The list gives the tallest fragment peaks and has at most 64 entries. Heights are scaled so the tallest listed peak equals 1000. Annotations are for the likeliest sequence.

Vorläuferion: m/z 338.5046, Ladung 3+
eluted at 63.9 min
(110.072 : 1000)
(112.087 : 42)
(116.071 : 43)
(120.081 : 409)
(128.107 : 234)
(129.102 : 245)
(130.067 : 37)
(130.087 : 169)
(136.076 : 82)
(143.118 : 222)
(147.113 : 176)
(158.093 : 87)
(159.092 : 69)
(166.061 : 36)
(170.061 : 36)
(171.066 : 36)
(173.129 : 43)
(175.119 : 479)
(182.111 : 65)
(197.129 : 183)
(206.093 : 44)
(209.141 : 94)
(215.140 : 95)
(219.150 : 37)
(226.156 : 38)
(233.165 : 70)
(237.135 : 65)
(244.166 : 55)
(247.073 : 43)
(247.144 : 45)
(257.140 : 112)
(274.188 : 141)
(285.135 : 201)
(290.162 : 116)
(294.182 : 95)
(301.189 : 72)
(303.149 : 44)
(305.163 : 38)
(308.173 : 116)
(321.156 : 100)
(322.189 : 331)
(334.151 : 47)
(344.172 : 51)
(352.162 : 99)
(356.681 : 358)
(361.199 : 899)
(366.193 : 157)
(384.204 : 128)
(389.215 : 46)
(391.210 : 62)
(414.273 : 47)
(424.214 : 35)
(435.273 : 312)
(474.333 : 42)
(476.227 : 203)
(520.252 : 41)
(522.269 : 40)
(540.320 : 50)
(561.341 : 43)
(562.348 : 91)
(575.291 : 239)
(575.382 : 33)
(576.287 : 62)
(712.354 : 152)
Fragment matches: 175.119 -> y1, 361.199 -> y2, 476.227 -> y3, 575.291 -> y4, 712.354 -> y5, 356.681 -> y5^2, 158.093 -> y1-NH3, 344.172 -> y2-NH3, 308.173 -> internal-GIH, 352.162 -> internal-HVD, 110.072 -> immonium H, 112.087 -> immonium R-NH3, 159.092 -> immonium W
Sequence: MGIHVDWR
Certainty: 99%
Other contenders: none in contention
Elemental formula: C45H68N14O11S
Precursor error: +0.7 ppm
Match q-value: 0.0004
From protein: leucine--tRNA ligase (A0A8R2M102)
Protein's organism: Bombyx mori
Observed mass: 1012.492 Da

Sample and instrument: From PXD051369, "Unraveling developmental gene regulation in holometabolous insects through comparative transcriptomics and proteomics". Sample: Bombyx mori. Conditions of this sample: material: whole animal; time: pupa, day 3 post-pupation; stage: pupa. The protein sample was treated with trypsin for digestion. The spectra come from Orbitrap Exploris 480, and fragmentation was by HCD.